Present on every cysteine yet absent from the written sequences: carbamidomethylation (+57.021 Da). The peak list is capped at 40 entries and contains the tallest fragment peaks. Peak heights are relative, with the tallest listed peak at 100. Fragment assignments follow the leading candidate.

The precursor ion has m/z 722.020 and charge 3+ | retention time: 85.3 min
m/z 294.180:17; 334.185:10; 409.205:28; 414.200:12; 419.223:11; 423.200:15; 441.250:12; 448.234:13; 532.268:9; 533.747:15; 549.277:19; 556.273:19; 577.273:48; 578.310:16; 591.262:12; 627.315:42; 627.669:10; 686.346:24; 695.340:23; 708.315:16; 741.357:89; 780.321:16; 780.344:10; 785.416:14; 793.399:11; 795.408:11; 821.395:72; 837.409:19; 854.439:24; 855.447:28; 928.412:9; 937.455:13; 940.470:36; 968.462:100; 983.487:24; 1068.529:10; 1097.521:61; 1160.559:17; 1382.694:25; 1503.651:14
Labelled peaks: [(968.462, "b8"), (741.357, "y6"), (821.395, "b7"), (1097.521, "y9"), (577.273, "internal-PHVNE"), (627.315, "y5"), (940.470, "a8"), (409.205, "y3"), (854.439, "y7"), (983.487, "y8"), (837.409, "y7-NH3"), (556.273, "y4"), (294.180, "y2"), (578.310, "b5"), (793.399, "a7"), (334.185, "internal-PHV")]
Proposed sequence: IMPHVNEFVNELNAFDFK (0.99)
PTMs: none | Bonds covered: 11 of 17 | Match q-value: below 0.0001 | Protein: Apolipoprotein B-100 (LOC106571178, A0A1S3M854) | Residues: 2198-2215 | Neutral mass: 2163.038 Da

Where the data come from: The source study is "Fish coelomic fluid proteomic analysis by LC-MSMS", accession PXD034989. Proteins were cut into peptides with trypsin. Instrument for these spectra: timsTOF Pro.